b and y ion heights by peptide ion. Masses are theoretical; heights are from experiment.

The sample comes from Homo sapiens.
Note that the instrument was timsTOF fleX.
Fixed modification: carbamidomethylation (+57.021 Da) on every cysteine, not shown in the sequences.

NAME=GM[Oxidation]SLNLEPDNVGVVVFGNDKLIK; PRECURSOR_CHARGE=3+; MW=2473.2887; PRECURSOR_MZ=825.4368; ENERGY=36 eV
|mz|Intensity|ion|
|:---|:---|:---|
|292.0962|25|b3|
|405.1802|37|b4|
|501.3759|55|y4|
|519.2231|42|b5|
|632.3073|63|b6|
|644.8848|57|y12^2|
|694.4190|39|y13^2|
|730.4457|44|y6|
|751.4405|44|y14^2|
|761.3498|35|b7|
|787.4672|34|y7|
|857.4803|100|y16^2|
|922.0016|55|y17^2|
|934.5356|23|y8|
|978.5436|59|y18^2|
|1033.6040|32|y9|
|1035.5652|67|y19^2|
|1087.4724|31|b10|
|1092.1072|28|y20^2|
|1108.0568|17|b21^2|
|1132.6725|26|y10|
|1135.6232|39|y21^2|
|1186.5409|28|b11|
|1288.7623|46|y12|
|1387.8308|18|y13|

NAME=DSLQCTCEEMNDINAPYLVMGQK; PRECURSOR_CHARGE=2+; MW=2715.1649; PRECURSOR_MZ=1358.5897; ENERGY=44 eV
|mz|Intensity|ion|
|:---|:---|:---|
|332.1928|49|y3|
|463.2333|47|y4|
|675.3858|36|y6|
|705.2872|69|b6|
|935.5019|100|y8|
|994.3605|27|b8|
|1006.5390|62|y9|
|1254.4435|21|b10|

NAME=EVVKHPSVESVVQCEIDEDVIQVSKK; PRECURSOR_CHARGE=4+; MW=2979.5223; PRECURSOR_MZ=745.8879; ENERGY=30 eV
|mz|Intensity|ion|
|:---|:---|:---|
|456.2816|53|b4|
|461.3082|46|y4|
|503.2718|74|b9^2|
|523.2980|85|y9^2|
|546.7878|82|b10^2|
|593.3406|67|b5|
|596.3220|64|b11^2|
|637.3535|45|y11^2|
|645.8563|73|b12^2|
|690.3933|78|b6|
|702.4509|66|y6|
|709.8856|53|b13^2|
|777.4254|36|b7|
|781.8901|100|y13^2|
|845.9194|33|y14^2|
|895.4537|80|y15^2|
|916.5462|38|y8|
|944.9879|56|y16^2|
|988.5039|60|y17^2|
|1032.9989|66|b18^2|
|1053.0251|52|y18^2|
|1102.5593|75|y19^2|
|1160.6157|55|y10|
|1191.6368|12|b11|
|1260.6179|54|b22^2|
|1273.6998|9|y11|
|1290.7052|26|b12|

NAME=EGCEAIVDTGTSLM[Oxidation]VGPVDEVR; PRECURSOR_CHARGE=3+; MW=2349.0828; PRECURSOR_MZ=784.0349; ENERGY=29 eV
|mz|Intensity|ion|
|:---|:---|:---|
|357.6927|68|y6^2|
|435.7376|70|y8^2|
|509.2553|71|y9^2|
|518.2569|49|y4|
|547.1817|67|b5|
|565.7974|61|y10^2|
|609.3134|81|y11^2|
|659.8372|74|y12^2|
|660.2657|38|b6|
|688.3480|19|y13^2|
|714.3781|68|y6|
|738.8718|64|y14^2|
|759.3342|48|b7|
|771.3995|85|y7|
|796.3853|100|y15^2|
|845.9194|62|y16^2|
|870.4680|46|y8|
|874.3611|44|b8|
|937.9800|30|y18^2|
|975.4088|30|b9|
|1002.5013|57|y19^2|
|1017.5034|20|y9|
|1130.5874|26|y10|
|1133.4779|49|b11|
|1217.6195|32|y11|
|1220.5100|23|b12|
|1333.5940|38|b13|
|1375.6886|18|y13|
|1636.7194|8|b16|

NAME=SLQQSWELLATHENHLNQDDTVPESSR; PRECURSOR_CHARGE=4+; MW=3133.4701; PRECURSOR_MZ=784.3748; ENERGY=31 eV
|mz|Intensity|ion|
|:---|:---|:---|
|329.1819|54|b3|
|478.2256|42|y4|
|575.2784|100|y5|
|674.3468|81|y6|
|749.3500|49|y13^2|
|775.3945|39|y7|
|859.3945|28|b7|
|890.4214|43|y8|
|944.4710|68|b16^2|
|989.9461|94|y17^2|
|1025.4647|44|y18^2|
|1133.5070|77|y10|
|1180.5487|25|b20^2|

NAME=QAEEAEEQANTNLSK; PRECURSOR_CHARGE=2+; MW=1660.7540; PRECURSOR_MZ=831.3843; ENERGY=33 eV
|mz|Intensity|ion|
|:---|:---|:---|
|234.1448|100|y2|
|458.1881|78|b4|
|461.2718|36|y4|
|529.2253|74|b5|
|562.3195|85|y5|
|658.2679|59|b6|
|676.3624|65|y6|
|747.3995|62|y7|
|787.3104|28|b7|
|875.4581|55|y8|
|915.3690|26|b8|
|986.4061|33|b9|
|1004.5007|69|y9|
|1100.4491|77|b10|
|1133.5433|28|y10|
|1204.5804|42|y11|
|1333.6230|41|y12|
|1462.6656|11|y13|
|1515.6558|10|b14|
|1533.7028|43|y14|

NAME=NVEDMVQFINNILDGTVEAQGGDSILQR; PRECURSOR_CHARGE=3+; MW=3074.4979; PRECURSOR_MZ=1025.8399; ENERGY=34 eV
|mz|Intensity|ion|
|:---|:---|:---|
|416.2616|14|y3|
|529.3456|80|y4|
|589.2286|81|b5|
|715.8654|75|y14^2|
|731.4046|29|y6|
|773.3788|43|y15^2|
|788.4261|55|y7|
|816.3557|36|b7|
|845.4476|100|y8|
|943.4843|74|y18^2|
|973.5062|52|y9|
|1044.5432|36|y10|
|1057.0479|14|y20^2|
|1076.5081|39|b9|
|1130.5820|35|y21^2|
|1173.5858|41|y11|
|1194.6113|64|y22^2|
|1304.5940|17|b11|